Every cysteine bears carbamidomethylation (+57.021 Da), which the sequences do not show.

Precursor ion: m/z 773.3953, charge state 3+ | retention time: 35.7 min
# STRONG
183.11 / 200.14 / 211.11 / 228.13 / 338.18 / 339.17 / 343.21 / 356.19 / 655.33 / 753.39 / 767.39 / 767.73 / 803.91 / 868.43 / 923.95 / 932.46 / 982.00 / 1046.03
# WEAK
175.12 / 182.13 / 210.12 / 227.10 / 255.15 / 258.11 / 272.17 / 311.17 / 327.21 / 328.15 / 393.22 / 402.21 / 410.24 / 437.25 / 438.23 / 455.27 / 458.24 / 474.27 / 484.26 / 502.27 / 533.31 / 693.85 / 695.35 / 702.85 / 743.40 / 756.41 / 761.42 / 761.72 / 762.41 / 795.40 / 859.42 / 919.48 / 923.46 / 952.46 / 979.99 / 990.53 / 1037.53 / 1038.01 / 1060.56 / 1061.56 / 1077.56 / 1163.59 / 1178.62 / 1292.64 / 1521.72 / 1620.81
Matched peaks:
ion	m/z
y1+ +R	175.12
y2+ +P	272.17
y3+ +A	343.21
y4+ +D	458.24
y12++	655.33
y14++ +PV	753.39
y15++ +T	803.91
y16++ +E	868.43
y17++ +Q	932.46
y18++ +V	982.00
y19++ +Q	1046.03
b2+ +QV	228.13
b3+ +Q	356.19
b4+ +V	455.27
y2-NH3+	255.15
y16-H2O++	859.42
y17-H2O++	923.46
y17-NH3++	923.95
b2-H2O+	210.12
b2-NH3+	211.11
b3-H2O+	338.18
b3-NH3+	339.17
b4-H2O+	437.25
b4-NH3+	438.23
b7-H2O+	795.40
a2+	200.14
p-H2O+++	767.39
p-NH3+++	767.73
PE internal	227.10
QE internal	258.11
Rank 1: QVQVQETPVPAATPEREDAPR
Match probability: 0.99
Monoisotopic mass: 2317.1662 Da
Precursor error: -0.9 ppm
Share of listed intensity explained: 76%
Protein: Non-ribosomal peptide synthetase/polyketide synthase (MXAN_3779, Q1D5W2)
Location: 7336-7356
Protein's organism: Myxococcus xanthus
Order taken from the database: Q1-V2, P8-V9, P10-E17

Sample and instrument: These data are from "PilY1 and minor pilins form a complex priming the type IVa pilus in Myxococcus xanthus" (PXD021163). organism=Myxococcus xanthus DK 1622. Experimental condition: strain: DK1622 derivative. Protein digestion was performed with trypsin. Instrument = Q Exactive.